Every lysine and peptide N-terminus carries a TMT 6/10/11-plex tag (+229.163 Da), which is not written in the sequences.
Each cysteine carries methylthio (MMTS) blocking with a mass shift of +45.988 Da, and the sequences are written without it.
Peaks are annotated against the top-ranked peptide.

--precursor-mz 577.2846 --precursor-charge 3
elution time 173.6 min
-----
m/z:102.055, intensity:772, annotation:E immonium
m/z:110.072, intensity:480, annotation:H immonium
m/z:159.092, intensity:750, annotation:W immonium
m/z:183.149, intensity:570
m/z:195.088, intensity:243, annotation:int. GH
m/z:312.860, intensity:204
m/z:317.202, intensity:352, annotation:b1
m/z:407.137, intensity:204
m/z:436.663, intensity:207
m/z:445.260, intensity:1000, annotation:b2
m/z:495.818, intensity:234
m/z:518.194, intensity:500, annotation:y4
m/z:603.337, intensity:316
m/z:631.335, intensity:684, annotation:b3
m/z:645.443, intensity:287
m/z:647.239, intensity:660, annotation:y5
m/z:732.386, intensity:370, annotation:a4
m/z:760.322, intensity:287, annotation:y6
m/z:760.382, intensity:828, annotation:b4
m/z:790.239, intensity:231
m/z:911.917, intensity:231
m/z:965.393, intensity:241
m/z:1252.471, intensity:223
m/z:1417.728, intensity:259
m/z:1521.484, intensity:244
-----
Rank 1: SQWEPLLEGHCR, probability 99%
Elemental formula: C72[13C]4H117N20[15N]O21S2
Error: +2.4 ppm
Intensity explained: 67%
From protein: Bifunctional epoxide hydrolase 2 (ADAM2, G1SQM2)
Residues: 61-72
Organism: Oryctolagus cuniculus

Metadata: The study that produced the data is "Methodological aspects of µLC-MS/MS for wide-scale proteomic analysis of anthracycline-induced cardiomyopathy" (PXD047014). Derived from Oryctolagus cuniculus. Experimental condition: strain: New Zealand White; material: left ventricular myocardium; tmt channels: daunorubicin-treated and saline control, 3 animals each. Proteolysis was carried out with trypsin. Measured on Q Exactive (HCD).